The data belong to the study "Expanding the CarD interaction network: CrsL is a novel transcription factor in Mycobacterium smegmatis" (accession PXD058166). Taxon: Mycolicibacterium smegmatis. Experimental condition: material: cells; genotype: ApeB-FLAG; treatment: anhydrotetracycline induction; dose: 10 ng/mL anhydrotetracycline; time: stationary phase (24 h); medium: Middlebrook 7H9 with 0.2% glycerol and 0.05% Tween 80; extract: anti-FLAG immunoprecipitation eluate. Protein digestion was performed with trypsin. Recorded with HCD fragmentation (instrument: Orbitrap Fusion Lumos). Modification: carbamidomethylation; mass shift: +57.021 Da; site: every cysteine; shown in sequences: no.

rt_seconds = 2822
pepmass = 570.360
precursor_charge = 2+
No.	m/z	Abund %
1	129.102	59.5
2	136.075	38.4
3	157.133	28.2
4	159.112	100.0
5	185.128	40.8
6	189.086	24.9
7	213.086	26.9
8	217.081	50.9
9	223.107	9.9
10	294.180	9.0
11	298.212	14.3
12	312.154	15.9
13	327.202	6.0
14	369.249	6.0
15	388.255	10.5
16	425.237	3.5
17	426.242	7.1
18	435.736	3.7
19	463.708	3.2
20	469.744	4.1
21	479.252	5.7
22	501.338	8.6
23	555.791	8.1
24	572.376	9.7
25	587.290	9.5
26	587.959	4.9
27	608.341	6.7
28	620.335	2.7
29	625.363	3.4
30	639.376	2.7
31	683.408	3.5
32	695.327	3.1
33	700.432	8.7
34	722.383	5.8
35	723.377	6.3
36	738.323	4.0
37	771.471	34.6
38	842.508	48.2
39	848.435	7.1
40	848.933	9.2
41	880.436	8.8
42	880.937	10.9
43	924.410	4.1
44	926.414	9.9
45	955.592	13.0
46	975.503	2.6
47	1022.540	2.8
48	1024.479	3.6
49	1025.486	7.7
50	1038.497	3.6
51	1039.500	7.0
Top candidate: ALIAAQALGLAK
Confidence: 0.99
Also possible: none found
Molecular formula: C52H94N14O14
Intensity explained: 40%
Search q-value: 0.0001
Taxon: Mycolicibacterium smegmatis
Measured neutral mass: 1138.705 Da
Order not fixed by the main ion series: A1-L2, G9-K12
Labelled peaks: y1-H2O 129.102, y9 842.508, b2 185.128, y8 771.471, a2 157.133, b3 298.212, y10 955.592, y4 388.255, y6 572.376, y7 700.432, y5 501.338, b4 369.249, y7-NH3 683.408, b7 639.376